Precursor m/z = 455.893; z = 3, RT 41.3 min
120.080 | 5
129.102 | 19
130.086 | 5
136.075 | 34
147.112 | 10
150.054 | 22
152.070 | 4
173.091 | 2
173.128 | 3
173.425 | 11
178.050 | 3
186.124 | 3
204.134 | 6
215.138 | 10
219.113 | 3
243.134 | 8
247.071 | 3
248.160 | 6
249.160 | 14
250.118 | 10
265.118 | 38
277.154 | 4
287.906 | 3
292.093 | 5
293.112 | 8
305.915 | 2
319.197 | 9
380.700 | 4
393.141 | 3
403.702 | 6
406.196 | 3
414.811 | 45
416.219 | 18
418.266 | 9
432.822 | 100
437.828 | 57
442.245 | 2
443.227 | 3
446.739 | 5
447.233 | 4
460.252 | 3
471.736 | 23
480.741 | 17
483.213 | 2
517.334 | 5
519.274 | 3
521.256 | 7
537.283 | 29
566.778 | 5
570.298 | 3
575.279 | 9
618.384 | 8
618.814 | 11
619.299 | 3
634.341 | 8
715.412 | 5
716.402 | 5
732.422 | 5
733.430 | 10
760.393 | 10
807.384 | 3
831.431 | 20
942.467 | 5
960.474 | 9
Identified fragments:
m/z 147.112: y1+ +K
m/z 204.134: y2+ +G
m/z 460.252: y4+ +QQ
m/z 575.279: y5+ +D
m/z 760.393: y7+ +GK
m/z 380.700: y7++
m/z 831.431: y8+ +A
m/z 416.219: y8++
m/z 960.474: y9+ +E
m/z 480.741: y9++
m/z 537.283: y10++ +I
m/z 618.814: y11++ +Y
m/z 293.112: b2+ +EY
m/z 406.196: b3+ +I
m/z 129.102: y1-H2O+
m/z 130.086: y1-NH3+
m/z 186.124: y2-H2O+
m/z 443.227: y4-NH3+
m/z 942.467: y9-H2O+
m/z 471.736: y9-H2O++
m/z 265.118: a2+
m/z 136.075: Imm-Y
Top candidate: EYIEAGKDQQGK - very strong, 99%
Modifications: none; Monoisotopic mass: 1364.6572 Da; Backbone bonds with an ion: 9 of 11; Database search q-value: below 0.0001; Precursor neutral mass: 1364.657 Da; Residues whose order the peaks leave open: G6-K7

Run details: Experimental condition: material: cell lysate; treatment: vehicle (DMSO); time: 4 h. The protease here was trypsin. Spectra from Orbitrap Fusion.